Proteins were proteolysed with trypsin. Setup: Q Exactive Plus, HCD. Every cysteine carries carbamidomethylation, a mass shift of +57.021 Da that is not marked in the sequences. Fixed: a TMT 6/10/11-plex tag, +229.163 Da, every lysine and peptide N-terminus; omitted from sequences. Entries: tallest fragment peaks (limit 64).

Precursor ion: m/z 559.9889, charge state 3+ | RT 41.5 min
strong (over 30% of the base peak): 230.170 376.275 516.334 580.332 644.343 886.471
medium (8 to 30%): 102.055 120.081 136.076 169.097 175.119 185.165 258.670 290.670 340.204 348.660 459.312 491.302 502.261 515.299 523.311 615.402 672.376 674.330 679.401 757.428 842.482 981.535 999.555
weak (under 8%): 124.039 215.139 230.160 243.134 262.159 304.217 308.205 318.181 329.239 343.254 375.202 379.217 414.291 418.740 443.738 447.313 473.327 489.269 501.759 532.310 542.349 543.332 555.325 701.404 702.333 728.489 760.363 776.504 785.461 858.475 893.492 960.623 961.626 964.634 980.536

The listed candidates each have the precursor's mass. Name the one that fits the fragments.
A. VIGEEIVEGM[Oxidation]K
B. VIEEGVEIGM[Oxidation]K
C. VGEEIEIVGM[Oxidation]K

C
Tally of matched b and y ions: 7 for A, 7 for B and 13 for C.

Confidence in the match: confident, 99%
Explained peaks:
imm E	102.06
EI-CO internal	215.14
y(2)-CH4SO^2	230.16
whole tag	230.17
EI internal	243.13
y(3)-CH4SO^2	258.67
y(2)^2	262.16
y(3)^2	290.67
y(4)-CH4SO^2	308.21
b(1)	329.24
y(4)^2	340.20
y(1)	376.28
y(2)-CH4SO	459.31
b(3)	515.30
y(3)-CH4SO	516.33
y(2)	523.31
y(3)	580.33
y(4)-CH4SO	615.40
b(4)	644.34
y(4)	679.40
y(5)-CH4SO	728.49
b(5)	757.43
a(6)	858.48
b(6)	886.47
b(7)-H2O	981.54
b(7)	999.56